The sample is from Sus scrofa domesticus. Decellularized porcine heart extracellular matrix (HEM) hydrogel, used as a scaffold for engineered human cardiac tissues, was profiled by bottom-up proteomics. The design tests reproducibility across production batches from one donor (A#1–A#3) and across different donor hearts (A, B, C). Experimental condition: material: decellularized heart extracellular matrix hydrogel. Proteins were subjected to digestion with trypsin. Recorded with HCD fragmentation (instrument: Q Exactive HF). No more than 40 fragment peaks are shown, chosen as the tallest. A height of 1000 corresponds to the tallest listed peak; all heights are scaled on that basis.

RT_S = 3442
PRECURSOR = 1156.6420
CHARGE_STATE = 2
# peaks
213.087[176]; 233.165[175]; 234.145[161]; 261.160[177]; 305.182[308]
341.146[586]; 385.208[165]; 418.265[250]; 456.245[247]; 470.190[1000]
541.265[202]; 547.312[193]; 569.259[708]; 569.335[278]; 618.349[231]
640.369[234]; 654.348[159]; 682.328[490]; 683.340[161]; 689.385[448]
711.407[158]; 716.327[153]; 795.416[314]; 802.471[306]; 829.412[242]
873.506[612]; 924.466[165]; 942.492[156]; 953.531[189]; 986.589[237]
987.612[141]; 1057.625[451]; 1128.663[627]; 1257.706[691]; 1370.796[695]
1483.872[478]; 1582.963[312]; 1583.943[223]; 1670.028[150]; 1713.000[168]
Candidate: IFPDQEVLLEAALALAAEIASK
P(correct): 0.99
Molecular formula: C106H174N24O33 | Theoretical neutral mass: 2311.2675 Da | Error: +0.8 ppm | Observed mass: 2311.269 Da | Residues whose order the peaks leave open: I1-F2, P3-E6, S21-K22
Identified fragments: 470.190 is internal-PDQE, 569.259 is internal-PDQEV, 1370.796 is y14, 1257.706 is y13, 1128.663 is y12, 873.506 is y9, 341.146 is internal-PDQ, 1483.872 is y15, 1057.625 is y11, 689.385 is y7, 1582.963 is y16, 305.182 is y3, 802.471 is y8, 418.265 is y4, 829.412 is b7, 986.589 is y10, 618.349 is y6, 547.312 is y5, 261.160 is b2, 213.087 is internal-PD, 233.165 is a2, 385.208 is internal-LEAA, 234.145 is y2, 942.492 is b8